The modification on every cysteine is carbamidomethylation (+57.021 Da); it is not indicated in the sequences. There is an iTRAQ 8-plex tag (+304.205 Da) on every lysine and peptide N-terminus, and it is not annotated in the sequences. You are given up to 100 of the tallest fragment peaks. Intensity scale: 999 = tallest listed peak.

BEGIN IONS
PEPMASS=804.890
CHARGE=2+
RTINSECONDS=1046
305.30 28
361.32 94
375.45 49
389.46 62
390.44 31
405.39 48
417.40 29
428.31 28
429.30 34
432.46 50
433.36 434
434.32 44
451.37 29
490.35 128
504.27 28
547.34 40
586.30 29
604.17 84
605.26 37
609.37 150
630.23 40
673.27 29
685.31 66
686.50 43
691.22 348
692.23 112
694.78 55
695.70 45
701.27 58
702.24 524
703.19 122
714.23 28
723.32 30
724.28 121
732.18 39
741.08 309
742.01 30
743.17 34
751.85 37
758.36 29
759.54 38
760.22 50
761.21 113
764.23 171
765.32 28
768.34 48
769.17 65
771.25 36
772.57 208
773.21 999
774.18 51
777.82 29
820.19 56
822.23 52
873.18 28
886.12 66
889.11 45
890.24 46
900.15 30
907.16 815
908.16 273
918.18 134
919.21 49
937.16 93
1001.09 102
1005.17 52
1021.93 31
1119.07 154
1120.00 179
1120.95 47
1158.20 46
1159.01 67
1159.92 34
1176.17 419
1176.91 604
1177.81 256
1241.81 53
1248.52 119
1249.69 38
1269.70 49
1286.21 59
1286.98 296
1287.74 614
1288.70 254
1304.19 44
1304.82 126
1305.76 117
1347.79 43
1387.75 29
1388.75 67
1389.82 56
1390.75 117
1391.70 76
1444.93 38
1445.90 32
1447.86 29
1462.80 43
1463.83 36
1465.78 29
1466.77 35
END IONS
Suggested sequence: QGPDSESGGEVSR
Probability correct: 0.99
Not ruled out: -
Chemical formula: C57[13C]7H105N20[15N]O27; Theoretical neutral mass: 1607.7694 Da; Cleavages seen: 7 of 12; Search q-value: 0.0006; Precursor neutral mass: 1607.765 Da
Marked peaks: 907.16 = y(9), 702.24 = b(4), 433.36 = b(1), 1176.17 = y(12), 691.22 = y(7), 908.16 = y(9) M+1, 918.18 = b(6), 490.35 = y(4) or b(2), 703.19 = b(4) M+1, 1248.52 = b(10), 761.21 = a(5), 692.23 = y(7) M+1, 361.32 = y(3), 604.17 = y(6), 685.31 = b(4)-NH3, 820.19 = y(8), 919.21 = b(6) M+1, 434.32 = b(1) M+1, 547.34 = y(5), 1249.69 = b(10) M+1, 605.26 = y(6) M+1, 771.25 = b(5)-H2O, 673.27 = y(7)-H2O

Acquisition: The sample under study is from Rattus rattus. Experimental condition: material: INS-1E insulinoma cells; strain: INS-1E. Digestion: trypsin. The instrument was LTQ Orbitrap Velos, and the fragmentation method was CID. Fragment tolerance: 0.5 m/z.